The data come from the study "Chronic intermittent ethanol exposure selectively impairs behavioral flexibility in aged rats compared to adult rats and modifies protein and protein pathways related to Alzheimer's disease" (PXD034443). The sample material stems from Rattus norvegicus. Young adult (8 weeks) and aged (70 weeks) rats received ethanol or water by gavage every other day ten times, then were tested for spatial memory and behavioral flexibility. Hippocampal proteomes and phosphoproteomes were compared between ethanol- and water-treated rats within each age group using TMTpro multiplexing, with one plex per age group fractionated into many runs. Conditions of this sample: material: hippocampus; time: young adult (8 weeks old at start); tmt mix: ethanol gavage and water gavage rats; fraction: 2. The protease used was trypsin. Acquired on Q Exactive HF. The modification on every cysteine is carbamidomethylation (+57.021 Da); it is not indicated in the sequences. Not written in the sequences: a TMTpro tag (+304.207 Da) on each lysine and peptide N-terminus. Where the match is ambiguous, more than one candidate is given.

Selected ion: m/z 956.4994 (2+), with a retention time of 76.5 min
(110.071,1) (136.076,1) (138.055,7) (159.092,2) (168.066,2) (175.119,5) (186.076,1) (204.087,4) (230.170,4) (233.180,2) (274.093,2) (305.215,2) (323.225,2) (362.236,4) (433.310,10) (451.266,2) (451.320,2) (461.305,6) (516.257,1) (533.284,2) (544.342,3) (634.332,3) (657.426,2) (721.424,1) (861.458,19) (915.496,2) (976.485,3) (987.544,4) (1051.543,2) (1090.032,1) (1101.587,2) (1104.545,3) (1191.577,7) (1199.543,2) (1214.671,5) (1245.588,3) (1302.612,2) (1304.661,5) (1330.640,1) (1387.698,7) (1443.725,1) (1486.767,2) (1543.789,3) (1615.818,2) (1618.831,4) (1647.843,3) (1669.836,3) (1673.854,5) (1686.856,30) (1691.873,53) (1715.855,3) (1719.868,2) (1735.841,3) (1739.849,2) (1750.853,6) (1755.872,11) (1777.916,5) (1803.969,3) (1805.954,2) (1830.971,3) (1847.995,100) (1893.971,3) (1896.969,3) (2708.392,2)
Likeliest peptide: GVM(+15.99)LSQDNITWTAR (99%)
PTMs: oxidation on M3; Calculated mass: 1910.9845 Da; Error: -0.1 ppm; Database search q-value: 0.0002; From protein: Long-chain-fatty-acid--CoA ligase ACSBG1 (Acsbg1, Q924N5); Location: 288-301; Protein's organism: Rattus norvegicus; Order not fixed by the main ion series: N8-I9, W11-A13
Peak labels: immonium W (159.092), y1 (175.119), intact tag (305.215), b1 (362.236), a2 (433.310), b2 (461.305), y4-NH3 (516.257), y4 (533.284), b3-CH4SO (544.342), y5 (634.332), b4-CH4SO (657.426), b4 (721.424), y7 (861.458), y8 (976.485), b7-CH4SO (987.544), b7 (1051.543), b8-CH4SO (1101.587), y9 (1104.545), y10 (1191.577), b9-CH4SO (1214.671), y11 (1304.661), y12-CH4SO (1387.698), y13-CH4SO (1486.767), b13-H2O (1719.868)